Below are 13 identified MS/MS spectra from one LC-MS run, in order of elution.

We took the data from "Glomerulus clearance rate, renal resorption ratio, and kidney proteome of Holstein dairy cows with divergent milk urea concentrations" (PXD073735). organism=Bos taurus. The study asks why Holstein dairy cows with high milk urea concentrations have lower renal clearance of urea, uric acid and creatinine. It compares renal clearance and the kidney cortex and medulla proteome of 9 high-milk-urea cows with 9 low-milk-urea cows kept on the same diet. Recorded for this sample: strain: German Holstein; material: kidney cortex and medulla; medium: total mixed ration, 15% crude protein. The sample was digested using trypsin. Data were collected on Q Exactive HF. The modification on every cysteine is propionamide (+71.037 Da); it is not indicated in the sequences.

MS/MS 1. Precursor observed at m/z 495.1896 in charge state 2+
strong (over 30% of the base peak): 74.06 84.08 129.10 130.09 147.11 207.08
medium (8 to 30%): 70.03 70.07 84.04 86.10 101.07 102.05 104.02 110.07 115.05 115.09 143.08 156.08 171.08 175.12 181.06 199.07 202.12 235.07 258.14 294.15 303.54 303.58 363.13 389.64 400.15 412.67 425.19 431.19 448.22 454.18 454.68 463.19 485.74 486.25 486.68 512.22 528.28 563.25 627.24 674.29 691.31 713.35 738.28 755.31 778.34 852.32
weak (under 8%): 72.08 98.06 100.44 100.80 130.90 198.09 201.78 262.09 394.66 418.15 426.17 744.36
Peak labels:
  147.11 y1 +K
  294.15 y2 +M(+15.99)
  425.19 y3 +M
  512.22 y4 +S
  627.24 y5 +D
  755.31 y6 +Q
  235.07 b2 +M(+15.99)S
  363.13 b3 +Q
  129.10 y1-H2O
  130.09 y1-NH3
  448.22 y4-CH4SO
  563.25 y5-CH4SO
  738.28 y6-NH3
  412.67 y7-H2O^2
  171.08 b2-CH4SO
  207.08 a2
  463.19 p-CH4SO^2
  486.68 p-NH3^2
  418.15 int SQDS
  84.04 imm. Q-NH3
  84.08 imm. K-NH3
  101.07 imm. Q
Call: M(+15.99)SQDSMM(+15.99)K
Confidence in the match: fairly confident
Theoretical neutral mass: 988.3664 Da | Mass error: -1.8 ppm | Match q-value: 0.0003

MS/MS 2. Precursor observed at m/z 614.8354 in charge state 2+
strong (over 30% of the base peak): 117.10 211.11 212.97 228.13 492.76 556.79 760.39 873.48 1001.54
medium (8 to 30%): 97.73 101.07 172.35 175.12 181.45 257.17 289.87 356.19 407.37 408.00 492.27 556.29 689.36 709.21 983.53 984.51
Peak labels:
  175.12 y1 +R
  689.36 y5
  760.39 y6 +A
  873.48 y7 +L
  1001.54 y8 +Q
  228.13 b2 +VQ
  356.19 b3 +Q
  983.53 y8-H2O
  984.51 y8-NH3
  492.27 y8-H2O^2
  492.76 y8-NH3^2
  556.29 y9-H2O^2
  556.79 y9-NH3^2
  211.11 b2-NH3
  101.07 imm. Q
Call: VQQLAEEQKR
Confidence in the match: confident
Theoretical neutral mass: 1227.6571 Da | Mass error: -0.7 ppm | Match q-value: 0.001

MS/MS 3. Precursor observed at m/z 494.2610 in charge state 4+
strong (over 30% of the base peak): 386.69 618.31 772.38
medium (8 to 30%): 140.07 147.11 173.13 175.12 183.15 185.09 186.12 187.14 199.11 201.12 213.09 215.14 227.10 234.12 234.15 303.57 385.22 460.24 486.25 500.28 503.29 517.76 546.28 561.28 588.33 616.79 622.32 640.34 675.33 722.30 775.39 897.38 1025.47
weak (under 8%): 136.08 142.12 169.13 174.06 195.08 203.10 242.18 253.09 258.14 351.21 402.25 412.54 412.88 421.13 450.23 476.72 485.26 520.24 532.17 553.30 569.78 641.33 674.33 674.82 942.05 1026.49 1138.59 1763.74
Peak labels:
  147.11 y1 +K
  897.38 y7
  1025.47 y8 +K
  569.78 y9^2 +L
  618.31 y10^2 +P
  412.54 y10^3
  385.22 b4
  553.30 b6 +PA
  640.34 b7 +S
  258.14 y2-H2O
  561.28 y9-NH3^2
  622.32 b7-H2O
  412.88 y10^3 iso1
Call: KQAGPASVPLKSEEEFEK
Confidence in the match: fairly confident
Theoretical neutral mass: 1973.0106 Da | Mass error: +2.2 ppm | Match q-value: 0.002

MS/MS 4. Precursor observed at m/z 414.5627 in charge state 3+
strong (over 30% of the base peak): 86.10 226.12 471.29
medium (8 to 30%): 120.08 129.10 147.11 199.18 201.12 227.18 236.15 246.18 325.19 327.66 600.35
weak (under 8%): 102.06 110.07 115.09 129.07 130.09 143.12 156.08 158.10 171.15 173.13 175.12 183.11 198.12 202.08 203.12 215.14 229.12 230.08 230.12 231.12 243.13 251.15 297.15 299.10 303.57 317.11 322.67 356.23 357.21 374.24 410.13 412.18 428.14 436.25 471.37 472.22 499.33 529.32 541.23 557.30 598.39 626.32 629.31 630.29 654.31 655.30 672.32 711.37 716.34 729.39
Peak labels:
  147.11 y1 +K
  246.18 y2 +V
  374.24 y3 +Q
  471.29 y4 +P
  236.15 y4^2
  227.18 b2 +IL
  672.32 b6
  129.10 y1-H2O
  130.09 y1-NH3
  357.21 y3-NH3
  654.31 b6-H2O
  199.18 a2
  198.12 int PQ-CO
  202.08 int NS
  215.14 int LE-CO
  226.12 int PQ
  230.08 int DN
  243.13 int LE
  299.10 int DNS-H2O
  317.11 int DNS
  325.19 int VPQ
  86.10 imm. L/I
  102.06 imm. E
Call: ILEDNSVPQVK
Confidence in the match: confident
Theoretical neutral mass: 1240.6663 Da | Mass error: -0.0 ppm | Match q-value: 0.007

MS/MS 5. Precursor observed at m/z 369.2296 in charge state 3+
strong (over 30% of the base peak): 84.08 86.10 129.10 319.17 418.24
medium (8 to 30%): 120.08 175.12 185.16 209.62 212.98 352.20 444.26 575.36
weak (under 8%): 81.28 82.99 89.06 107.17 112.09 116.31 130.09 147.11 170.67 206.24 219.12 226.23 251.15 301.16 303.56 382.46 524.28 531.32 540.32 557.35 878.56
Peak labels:
  175.12 y1 +R
  319.17 y3 +GS
  418.24 y4 +V
  209.62 y4^2
  531.32 y5 +L
  575.36 b5
  301.16 y3-H2O
  557.35 b5-H2O
  84.08 imm. K-NH3
  86.10 imm. L/I
  112.09 imm. R-NH3
  120.08 imm. F
Call: KVFISLVGSR
Confidence in the match: fairly confident
Theoretical neutral mass: 1104.6655 Da | Mass error: +1.3 ppm | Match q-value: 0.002

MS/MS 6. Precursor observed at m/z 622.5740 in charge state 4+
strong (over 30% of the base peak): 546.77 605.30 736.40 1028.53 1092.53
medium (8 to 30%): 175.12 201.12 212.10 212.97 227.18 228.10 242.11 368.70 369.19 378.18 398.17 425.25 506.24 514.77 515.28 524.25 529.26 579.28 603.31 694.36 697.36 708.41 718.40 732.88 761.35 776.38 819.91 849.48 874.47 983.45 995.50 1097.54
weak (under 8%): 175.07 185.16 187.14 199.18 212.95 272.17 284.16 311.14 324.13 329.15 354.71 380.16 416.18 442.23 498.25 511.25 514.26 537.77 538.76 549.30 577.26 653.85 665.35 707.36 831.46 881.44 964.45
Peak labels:
  579.28 y5
  881.44 y8 +SSK
  995.50 y9 +N
  498.25 y9^2
  1092.53 y10 +P
  546.77 y10^2
  603.31 y11^2 +I
  653.85 y12^2 +T
  697.36 y13^2 +S
  732.88 y14^2 +A
  776.38 y15^2 +S
  819.91 y16^2 +S
  324.13 b3 +GHE
  212.10 b4^2 +V
  524.25 b5 +T
  736.40 b7 +VL
  368.70 b7^2
  849.48 b8 +I
  425.25 b8^2
  1028.53 y10-CH4SO
  514.77 y10-CH4SO^2
  537.77 y10-H2O^2
  665.35 y13-CH4SO^2
  506.24 b5-H2O
  605.30 b6-H2O
  718.40 b7-H2O
  831.46 b8-H2O
  708.41 a7
  175.07 int SS
  199.18 int LI-CO
  201.12 int VT
  227.18 int LI
  514.26 int PNSSK
  515.28 y10-CH4SO^2 iso1
Call: GHEVTVLISSASTIPNSSKPSTM(+15.99)K
Confidence in the match: confident
Theoretical neutral mass: 2486.2687 Da | Mass error: -0.7 ppm | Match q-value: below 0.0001

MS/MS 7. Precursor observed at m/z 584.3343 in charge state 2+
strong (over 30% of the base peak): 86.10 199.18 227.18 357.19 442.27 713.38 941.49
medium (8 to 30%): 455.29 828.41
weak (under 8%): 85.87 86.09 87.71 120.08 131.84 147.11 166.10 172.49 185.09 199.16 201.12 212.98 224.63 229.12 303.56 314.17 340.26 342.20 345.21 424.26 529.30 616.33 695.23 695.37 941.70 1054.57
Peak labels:
  147.11 y1 +K
  345.21 y3 +PT
  442.27 y4 +P
  529.30 y5 +S
  616.33 y6 +S
  713.38 y7 +P
  357.19 y7^2
  828.41 y8 +D
  941.49 y9 +L
  227.18 b2 +LL
  340.26 b3 +L
  455.29 b4 +D
  695.37 y7-H2O
  199.18 a2
  185.09 int PS
  201.12 int LD-CO
  229.12 int LD
  342.20 int LLD
  86.10 imm. L/I
Call: LLLDPSSPPTK
Confidence in the match: confident
Theoretical neutral mass: 1166.6547 Da | Mass error: -0.5 ppm | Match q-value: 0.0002

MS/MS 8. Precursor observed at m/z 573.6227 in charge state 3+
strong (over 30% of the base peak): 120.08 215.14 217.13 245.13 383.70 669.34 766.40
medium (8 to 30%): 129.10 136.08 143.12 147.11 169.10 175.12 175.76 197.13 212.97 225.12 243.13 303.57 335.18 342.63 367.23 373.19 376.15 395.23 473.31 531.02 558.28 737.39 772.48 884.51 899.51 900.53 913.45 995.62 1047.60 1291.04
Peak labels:
  175.12 y1 +R
  669.34 y5
  335.18 y5^2
  766.40 y6 +P
  383.70 y6^2
  243.13 b2 +EL
  225.12 b2-H2O
  395.23 b4-H2O
  215.14 a2
  217.13 int FP-CO
  245.13 int FP
  120.08 imm. F
  136.08 imm. Y
Call: ELGIEYTFPPPYHR
Confidence in the match: fairly confident
Theoretical neutral mass: 1717.8464 Da | Mass error: -0.1 ppm | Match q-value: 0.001

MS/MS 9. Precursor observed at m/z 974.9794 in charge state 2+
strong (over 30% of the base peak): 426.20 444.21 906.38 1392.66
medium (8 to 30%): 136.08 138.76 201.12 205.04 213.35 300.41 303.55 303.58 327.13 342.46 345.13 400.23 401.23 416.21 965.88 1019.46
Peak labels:
  906.38 y7
  1019.46 y8 +I
  1392.66 y11 +PLY
  444.21 b5
  327.13 b4-H2O
  426.20 b5-H2O
  201.12 int TV
  136.08 imm. Y
Call: AGDTVIPLYIPQCGECK
Confidence in the match: fairly confident
Theoretical neutral mass: 1947.9434 Da | Mass error: +0.4 ppm | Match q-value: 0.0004

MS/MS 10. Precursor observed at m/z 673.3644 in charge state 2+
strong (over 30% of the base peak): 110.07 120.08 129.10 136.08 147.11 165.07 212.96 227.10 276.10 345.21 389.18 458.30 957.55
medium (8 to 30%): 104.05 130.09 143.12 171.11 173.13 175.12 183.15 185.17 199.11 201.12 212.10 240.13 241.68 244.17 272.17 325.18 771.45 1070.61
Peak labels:
  147.11 y1 +K
  345.21 y3 +PT
  458.30 y4 +L
  771.45 y7 +AEI
  957.55 y8 +W
  1070.61 y9 +L
  276.10 b2 +M(+15.99)Q
  389.18 b3 +L
  129.10 y1-H2O
  130.09 y1-NH3
  212.10 b2-CH4SO
  325.18 b3-CH4SO
  104.05 imm. M
Call: M(+15.99)QLWAEILPTK
Confidence in the match: confident
Theoretical neutral mass: 1344.7112 Da | Mass error: +2.3 ppm | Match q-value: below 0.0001

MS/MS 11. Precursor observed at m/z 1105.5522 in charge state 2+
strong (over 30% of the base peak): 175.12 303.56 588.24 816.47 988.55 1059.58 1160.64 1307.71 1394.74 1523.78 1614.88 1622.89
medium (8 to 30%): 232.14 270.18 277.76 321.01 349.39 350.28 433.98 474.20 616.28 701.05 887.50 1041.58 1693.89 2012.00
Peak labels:
  175.12 y1 +R
  232.14 y2 +G
  816.47 y7
  887.50 y8 +A
  988.55 y9 +T
  1059.58 y10 +A
  1160.64 y11 +T
  1307.71 y12 +F
  1394.74 y13 +S
  1523.78 y14 +E
  1693.89 y16 +AV
  588.24 b6
  1041.58 y10-H2O
  474.20 int PSAM(+15.99)A
Call: NPSAM(+15.99)AVESFTATAPFVQIGR
Confidence in the match: confident
Theoretical neutral mass: 2209.0838 Da | Mass error: +2.8 ppm | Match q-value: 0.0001

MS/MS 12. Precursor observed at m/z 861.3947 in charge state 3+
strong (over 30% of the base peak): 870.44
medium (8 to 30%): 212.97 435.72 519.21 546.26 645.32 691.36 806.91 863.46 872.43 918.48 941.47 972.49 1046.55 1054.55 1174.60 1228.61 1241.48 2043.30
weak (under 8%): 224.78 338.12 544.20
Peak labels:
  546.26 y5
  645.32 y6 +V
  870.44 y8 +PQ
  435.72 y8^2
  941.47 y9 +A
  1054.55 y10 +L
  1228.61 y11 +C
  338.12 b2 +YC
  1241.48 b11
Call: YCVGDEVSMADLCLAPQVANADR
Confidence in the match: fairly confident
Theoretical neutral mass: 2581.1611 Da | Mass error: +0.5 ppm | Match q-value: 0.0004

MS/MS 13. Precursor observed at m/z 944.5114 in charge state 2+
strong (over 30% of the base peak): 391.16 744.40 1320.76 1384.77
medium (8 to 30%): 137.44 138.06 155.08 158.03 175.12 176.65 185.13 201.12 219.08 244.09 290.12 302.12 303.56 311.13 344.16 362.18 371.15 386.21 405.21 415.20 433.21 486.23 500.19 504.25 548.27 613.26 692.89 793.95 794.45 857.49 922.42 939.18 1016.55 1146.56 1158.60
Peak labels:
  175.12 y1 +R
  744.40 y6
  857.49 y7 +L
  1384.77 y12
  692.89 y12^2
  362.18 b3 +ITM(+15.99)
  433.21 b4 +A
  504.25 b5 +A
  1320.76 y12-CH4SO
  344.16 b3-H2O
  415.20 b4-H2O
  486.23 b5-H2O
  405.21 a4
  290.12 int M(+15.99)AA
  302.12 int PGM(+15.99)
  391.16 int TM(+15.99)AA
Call: ITM(+15.99)AAPGM(+15.99)ILLPVLMER
Confidence in the match: fairly confident
Theoretical neutral mass: 1887.0032 Da | Mass error: +2.7 ppm | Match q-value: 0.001